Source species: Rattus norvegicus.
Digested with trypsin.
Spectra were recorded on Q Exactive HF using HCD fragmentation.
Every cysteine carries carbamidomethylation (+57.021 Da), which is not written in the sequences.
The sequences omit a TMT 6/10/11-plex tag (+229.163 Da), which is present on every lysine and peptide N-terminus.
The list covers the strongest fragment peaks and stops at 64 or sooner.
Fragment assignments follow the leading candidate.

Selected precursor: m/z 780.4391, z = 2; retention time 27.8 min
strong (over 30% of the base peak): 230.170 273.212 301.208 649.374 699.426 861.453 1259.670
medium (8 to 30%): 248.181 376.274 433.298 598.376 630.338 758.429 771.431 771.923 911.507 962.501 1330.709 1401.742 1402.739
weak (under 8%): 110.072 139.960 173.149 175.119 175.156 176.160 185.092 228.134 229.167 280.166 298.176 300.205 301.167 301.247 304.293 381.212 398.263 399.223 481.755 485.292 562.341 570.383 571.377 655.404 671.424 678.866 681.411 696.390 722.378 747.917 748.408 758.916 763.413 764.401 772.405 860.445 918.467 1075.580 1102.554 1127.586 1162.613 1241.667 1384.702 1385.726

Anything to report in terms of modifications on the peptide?
No modifications to list.

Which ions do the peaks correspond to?
185.092 [int PS] | 230.170 [cleaved tag] | 273.212 [a1] | 280.166 [int PSL-H2O] | 298.176 [int PSL] | 301.208 [b1] | 376.274 [y1] | 398.263 [b2] | 399.223 [int PSLT] | 433.298 [y2] | 481.755 [y7 2+] | 485.292 [b3] | 562.341 [y3] | 570.383 [a4] | 598.376 [b4] | 630.338 [y10 2+] | 649.374 [y4] | 681.411 [b5-H2O] | 699.426 [b5] | 764.401 [y5] | 771.431 [parent-H2O 2+] | 771.923 [parent-NH3 2+] | 861.453 [y6] | 911.507 [b7] | 962.501 [y7] | 1075.580 [y8] | 1127.586 [b9] | 1162.613 [y9] | 1241.667 [y10-H2O] | 1259.670 [y10]

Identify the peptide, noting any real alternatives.
APSLTPDSEGK
P(correct): 99%
Next best: none close

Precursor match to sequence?
The error is +1.8 ppm relative to the theoretical m/z of 780.4377.

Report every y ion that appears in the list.
y1, y2, y3, y4, y5, y6, y7, y8, y9 and y10.

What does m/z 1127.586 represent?
m/z: 1127.586 | Ion: b9 | Description: the first 9 residues (APSLTPDSE), charge 1+

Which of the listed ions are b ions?
b1, b2, b3, b4, b5, b7 and b9.